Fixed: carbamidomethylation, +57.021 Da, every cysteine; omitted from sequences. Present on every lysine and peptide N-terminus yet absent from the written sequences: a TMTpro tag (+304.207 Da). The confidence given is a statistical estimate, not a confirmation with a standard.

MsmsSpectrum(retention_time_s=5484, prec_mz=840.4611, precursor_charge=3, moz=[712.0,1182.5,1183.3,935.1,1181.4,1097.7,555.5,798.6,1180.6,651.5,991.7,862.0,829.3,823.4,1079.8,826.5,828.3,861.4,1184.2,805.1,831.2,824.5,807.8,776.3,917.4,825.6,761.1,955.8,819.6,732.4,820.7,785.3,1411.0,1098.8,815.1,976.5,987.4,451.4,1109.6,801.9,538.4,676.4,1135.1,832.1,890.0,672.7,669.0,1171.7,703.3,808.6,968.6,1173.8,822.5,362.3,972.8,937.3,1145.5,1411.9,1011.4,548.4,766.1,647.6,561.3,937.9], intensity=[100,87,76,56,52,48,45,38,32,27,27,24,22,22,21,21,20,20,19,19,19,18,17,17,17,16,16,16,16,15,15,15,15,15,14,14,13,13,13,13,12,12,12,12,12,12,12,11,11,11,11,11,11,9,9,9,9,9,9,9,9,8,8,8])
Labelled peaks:
mz,ion
451.4,y1
538.4,y2
651.5,y3
798.6,y4
968.6,y6
1097.7,y7
1411.0,y10
890.0,y13^2+
1011.4,y16^2+
1079.8,y17^2+
362.3,b1
1109.6,b8
555.5,b8^2+
712.0,b11^2+
805.1,b13^2+
861.4,b14^2+
935.1,b15^2+
991.7,b16^2+
1098.8,y7 isotope
1411.9,y10 isotope
Best candidate: GHAGNPRDPTDEGIFISK, 0.99
Mods: only the fixed ones; Formula: C98[13C]14H177N27[15N]4O34; Intensity explained: 39%; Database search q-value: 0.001; Source protein: Protein scribble homolog (SCRIB, Q14160); Position in protein: 1121-1138; Neutral mass: 2518.361 Da; Stretches of unproven order: A3-N5, P6-D8, P9-D11

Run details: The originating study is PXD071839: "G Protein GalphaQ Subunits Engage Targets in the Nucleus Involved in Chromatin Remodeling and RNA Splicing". Organism: Homo sapiens. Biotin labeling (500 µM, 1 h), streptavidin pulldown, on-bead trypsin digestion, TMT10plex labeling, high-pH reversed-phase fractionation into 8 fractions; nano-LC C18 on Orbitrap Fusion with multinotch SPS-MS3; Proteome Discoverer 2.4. Sample conditions: strain: HEK293A; material: cells; extract: streptavidin pulldown of biotinylated proteins; multiplexed conditions: Galphaq(Q209L)-TurboID, Galphaq(wild type)-TurboID, TurboID-CaaX control. The peptides come from proteins digested with trypsin. MS2 spectra: CID, acquired on Orbitrap Fusion. Fragment masses are of low resolution, good to about 0.5 m/z.